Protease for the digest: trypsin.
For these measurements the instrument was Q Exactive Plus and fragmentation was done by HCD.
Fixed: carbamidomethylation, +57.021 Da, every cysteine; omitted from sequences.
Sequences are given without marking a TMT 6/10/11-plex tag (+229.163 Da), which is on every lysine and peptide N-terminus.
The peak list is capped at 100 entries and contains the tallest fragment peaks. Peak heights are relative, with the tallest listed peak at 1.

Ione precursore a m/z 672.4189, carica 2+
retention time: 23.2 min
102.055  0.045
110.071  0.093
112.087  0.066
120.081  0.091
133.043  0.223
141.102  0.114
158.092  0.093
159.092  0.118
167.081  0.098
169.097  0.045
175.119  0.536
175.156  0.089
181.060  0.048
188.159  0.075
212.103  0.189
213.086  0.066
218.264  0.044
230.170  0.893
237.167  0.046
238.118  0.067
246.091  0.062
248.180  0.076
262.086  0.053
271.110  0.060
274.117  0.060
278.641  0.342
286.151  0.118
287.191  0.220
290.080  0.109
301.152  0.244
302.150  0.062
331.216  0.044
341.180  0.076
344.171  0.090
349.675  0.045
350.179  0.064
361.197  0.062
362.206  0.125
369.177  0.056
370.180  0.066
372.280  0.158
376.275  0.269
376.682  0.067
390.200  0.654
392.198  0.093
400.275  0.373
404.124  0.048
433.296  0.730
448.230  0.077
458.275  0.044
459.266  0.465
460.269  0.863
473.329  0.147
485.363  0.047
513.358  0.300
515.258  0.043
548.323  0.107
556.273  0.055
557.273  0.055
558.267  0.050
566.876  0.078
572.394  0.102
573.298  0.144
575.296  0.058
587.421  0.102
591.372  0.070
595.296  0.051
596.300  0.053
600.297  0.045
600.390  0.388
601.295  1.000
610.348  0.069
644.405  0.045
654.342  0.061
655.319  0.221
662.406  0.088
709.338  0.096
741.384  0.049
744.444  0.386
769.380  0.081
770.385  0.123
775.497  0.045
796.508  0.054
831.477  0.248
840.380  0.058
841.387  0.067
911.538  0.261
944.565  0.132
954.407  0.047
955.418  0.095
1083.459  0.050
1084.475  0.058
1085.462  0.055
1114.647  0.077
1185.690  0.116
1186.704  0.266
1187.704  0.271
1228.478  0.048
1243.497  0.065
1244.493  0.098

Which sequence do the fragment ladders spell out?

The precursor at m/z 672.4189 with charge 2+ has a neutral mass of 1342.823 Da.

The y-ion series, read from the C-terminus, with a start of 19.018 (water plus a proton):
y1 376.275: +357.257 = K(+229.16)
y2 433.296: +57.021 = G
y3 548.323: +115.027 = D
y5 744.444: +196.121 = perhaps P + V (order unknown)
y6 831.477: +87.033 = S
y7 944.565: +113.088 = L/I
Subtracting the last y ion from MH+: 399.27 = perhaps A + V, or G + L/I, after taking off the terminal +229.16 (order unknown)

From a start of one proton (1.007), the b ions read from the N-terminal end:
b1 287.191: +286.184 = G with the terminal +229.16
b2 400.275: +113.084 = L/I
b3 513.358: +113.083 = L/I
b4 600.390: +87.032 = S
b6 796.508: +196.118 = perhaps P + V (order unknown)
b7 911.538: +115.030 = D
MH+ minus water minus the last b ion: 414.28 = perhaps G + K(+229.16) (order unknown)

These steps get as far as GLLS<gap 196.118>DGK, leaving the gaps open. L = Leu or Ile.

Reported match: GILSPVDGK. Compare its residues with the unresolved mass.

PV accounts for the 196.118 gap (calc. 196.121).
Whole peptide: calculated 1342.823 Da, measured 1342.823.

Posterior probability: 0.99
Annotation: 230.170 tag ion, 433.296 y_2, 600.390 b_4, 744.444 y_5, 400.275 b_2, 513.358 b_3, 376.275 y_1, 911.538 b_7, 831.477 y_6, 287.191 b_1, 372.280 a_2, 944.565 y_7, 548.323 y_3, 572.394 a_4, 369.177 internal-PVDG, 796.508 b_6, 485.363 a_3